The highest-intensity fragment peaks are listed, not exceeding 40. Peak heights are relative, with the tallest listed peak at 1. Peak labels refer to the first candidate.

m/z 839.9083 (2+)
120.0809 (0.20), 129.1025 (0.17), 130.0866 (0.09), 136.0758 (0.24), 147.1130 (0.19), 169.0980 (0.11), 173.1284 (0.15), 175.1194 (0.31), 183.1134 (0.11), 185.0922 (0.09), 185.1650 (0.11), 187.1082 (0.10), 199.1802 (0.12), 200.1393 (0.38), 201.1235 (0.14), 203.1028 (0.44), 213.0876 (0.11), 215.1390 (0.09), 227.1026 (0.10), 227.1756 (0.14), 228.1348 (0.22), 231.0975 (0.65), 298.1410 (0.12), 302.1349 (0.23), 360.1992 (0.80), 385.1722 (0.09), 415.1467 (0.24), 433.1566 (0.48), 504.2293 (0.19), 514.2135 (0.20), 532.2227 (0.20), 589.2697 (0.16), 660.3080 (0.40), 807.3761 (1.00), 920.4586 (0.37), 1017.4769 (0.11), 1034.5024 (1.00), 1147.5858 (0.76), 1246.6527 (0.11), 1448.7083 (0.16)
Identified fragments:
y1 +R: 175.1194
y3 +GQ: 360.1992
y5 +ND: 589.2697
y6 +A: 660.3080
y7 +F: 807.3761
y8 +I: 920.4586
y9 +N: 1034.5024
y10 +I: 1147.5858
y11 +V: 1246.6527
y13 +SD: 1448.7083
b2 +TE: 231.0975
b4 +SD: 433.1566
b5 +V: 532.2227
y9-NH3: 1017.4769
b2-H2O: 213.0876
b4-H2O: 415.1467
b5-H2O: 514.2135
a2: 203.1028
a5: 504.2293
IN-CO internal: 200.1393
IN internal: 228.1348
SDV internal: 302.1349
immonium F: 120.0809
Peptide call: TESDVINIFANDGQR (99%)
Mods: none | Formula: C70H111N21O27 | Monoisotopic mass: 1677.7958 Da | Intensity explained: 80% | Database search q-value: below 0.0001 | Source protein: Multidrug resistance-associated protein 5 (mrp-5, G5EE72) | Residues: 245-259 | Protein's organism: Caenorhabditis elegans | Precursor neutral mass: 1677.802 Da

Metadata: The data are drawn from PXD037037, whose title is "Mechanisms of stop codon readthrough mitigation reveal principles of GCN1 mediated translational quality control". Species listed for the study: Caenorhabditis elegans and Homo sapiens. The proteins underwent trypsin digestion. Spectra were recorded on Q Exactive HF using HCD fragmentation.